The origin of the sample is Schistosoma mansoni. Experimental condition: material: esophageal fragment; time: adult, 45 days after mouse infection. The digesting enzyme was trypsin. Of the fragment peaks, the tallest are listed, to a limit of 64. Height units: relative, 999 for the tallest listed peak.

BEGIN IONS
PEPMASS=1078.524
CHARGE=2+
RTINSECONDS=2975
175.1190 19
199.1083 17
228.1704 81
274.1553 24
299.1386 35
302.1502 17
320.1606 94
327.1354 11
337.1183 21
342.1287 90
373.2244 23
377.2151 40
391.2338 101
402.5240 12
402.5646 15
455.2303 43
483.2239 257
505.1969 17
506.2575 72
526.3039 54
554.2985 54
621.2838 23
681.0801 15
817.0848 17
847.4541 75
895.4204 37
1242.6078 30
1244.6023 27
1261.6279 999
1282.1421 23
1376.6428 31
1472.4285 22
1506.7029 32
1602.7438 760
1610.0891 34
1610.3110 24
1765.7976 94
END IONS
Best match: VKYYPEDPSTELIDETTR
Posterior probability: 99%
Next best: -
Modified residues: none
Neutral mass: 2155.033 Da
Interpreted peaks: y1 +R 175.1190 | y3 +TT 377.2151 | y4 +E 506.2575 | y5 +D 621.2838 | y7 +LI 847.4541 | y11 1261.6279 | y12 +D 1376.6428 | y14 +PE 1602.7438 | y15 +Y 1765.7976 | b2 +VK 228.1704 | b3 +Y 391.2338 | b4 +Y 554.2985 | b7 +PED 895.4204 | y11-NH3 1244.6023 | b3-H2O 373.2244 | a4 526.3039 | int. YY-CO 299.1386 | int. YY 327.1354 | int. PED 342.1287 | int. KYY 455.2303 | int. YPED 505.1969